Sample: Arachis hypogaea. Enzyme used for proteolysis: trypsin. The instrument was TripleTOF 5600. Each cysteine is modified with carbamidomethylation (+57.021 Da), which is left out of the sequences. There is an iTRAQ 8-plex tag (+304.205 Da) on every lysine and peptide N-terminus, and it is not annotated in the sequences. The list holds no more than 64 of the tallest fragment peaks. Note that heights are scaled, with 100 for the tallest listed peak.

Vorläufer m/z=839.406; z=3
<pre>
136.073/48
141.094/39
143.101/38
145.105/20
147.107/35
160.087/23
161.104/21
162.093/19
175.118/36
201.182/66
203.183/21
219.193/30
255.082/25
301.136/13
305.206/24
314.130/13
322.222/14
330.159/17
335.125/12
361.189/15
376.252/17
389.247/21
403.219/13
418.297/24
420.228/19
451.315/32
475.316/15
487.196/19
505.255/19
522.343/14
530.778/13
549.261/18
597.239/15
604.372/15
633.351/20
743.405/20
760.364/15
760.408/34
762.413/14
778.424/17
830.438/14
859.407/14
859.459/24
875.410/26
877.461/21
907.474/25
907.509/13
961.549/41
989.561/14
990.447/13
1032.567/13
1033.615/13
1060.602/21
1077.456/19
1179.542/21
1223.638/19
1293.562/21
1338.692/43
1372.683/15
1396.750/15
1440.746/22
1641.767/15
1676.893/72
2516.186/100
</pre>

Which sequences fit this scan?
1) DRWGGLAYDTSDDQQDITR (firm, 99%)

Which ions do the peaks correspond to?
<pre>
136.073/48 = imm. Y
141.094/39 = ?
143.101/38 = ?
145.105/20 = ?
147.107/35 = ?
160.087/23 = ?
161.104/21 = ?
162.093/19 = ?
175.118/36 = y1
201.182/66 = ?
203.183/21 = ?
219.193/30 = ?
255.082/25 = ?
301.136/13 = ?
305.206/24 = ?
314.130/13 = ?
322.222/14 = ?
330.159/17 = ?
335.125/12 = ?
361.189/15 = ?
376.252/17 = ?
389.247/21 = y3
403.219/13 = ?
418.297/24 = ?
420.228/19 = ?
451.315/32 = ?
475.316/15 = ?
487.196/19 = ?
505.255/19 = ?
522.343/14 = ?
530.778/13 = ?
549.261/18 = ?
597.239/15 = ?
604.372/15 = ?
633.351/20 = ?
743.405/20 = ?
760.364/15 = ?
760.408/34 = y6
762.413/14 = b3
778.424/17 = ?
830.438/14 = ?
859.407/14 = ?
859.459/24 = ?
875.410/26 = y7
877.461/21 = ?
907.474/25 = ?
907.509/13 = ?
961.549/41 = a6
989.561/14 = b6
990.447/13 = y8
1032.567/13 = ?
1033.615/13 = ?
1060.602/21 = b7
1077.456/19 = ?
1179.542/21 = ?
1223.638/19 = b8
1293.562/21 = y11
1338.692/43 = b9
1372.683/15 = ?
1396.750/15 = ?
1440.746/22 = ?
1641.767/15 = b12
1676.893/72 = ?
2516.186/100 = parent
</pre>

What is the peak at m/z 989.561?
The identity of the m/z 989.561 peak is b6: the first 6 residues (DRWGGL), charge 1+.

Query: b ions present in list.
b3, b6, b7, b8, b9 and b12.